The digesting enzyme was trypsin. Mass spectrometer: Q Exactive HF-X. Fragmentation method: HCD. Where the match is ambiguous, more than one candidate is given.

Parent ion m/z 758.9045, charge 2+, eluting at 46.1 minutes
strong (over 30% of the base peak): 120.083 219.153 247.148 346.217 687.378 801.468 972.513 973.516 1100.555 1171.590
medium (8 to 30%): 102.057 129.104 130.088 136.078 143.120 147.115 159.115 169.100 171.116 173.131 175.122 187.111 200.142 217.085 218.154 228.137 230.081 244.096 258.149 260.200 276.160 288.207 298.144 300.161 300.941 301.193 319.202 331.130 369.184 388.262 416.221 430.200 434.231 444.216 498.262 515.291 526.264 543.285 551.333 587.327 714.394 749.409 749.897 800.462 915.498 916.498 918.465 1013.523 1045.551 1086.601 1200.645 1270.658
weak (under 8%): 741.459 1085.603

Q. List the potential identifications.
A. FVVASGNQYYQLK [firm, 99%]

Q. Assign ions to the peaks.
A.
mz,ion
247.148,b2+
219.153,a2+
120.083,imm(F)
1171.590,y10+
346.217,b3+
1100.555,y9+
129.104,y1-H2O+
147.115,y1+
1270.658,y11+
1013.523,y8+
551.333,y4+
749.897,parent-H2O++
714.394,y5+
258.149,VAS internal
260.200,y2+
388.262,y3+
136.078,imm(Y)
130.088,y1-NH3+

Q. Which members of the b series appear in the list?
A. b2 and b3.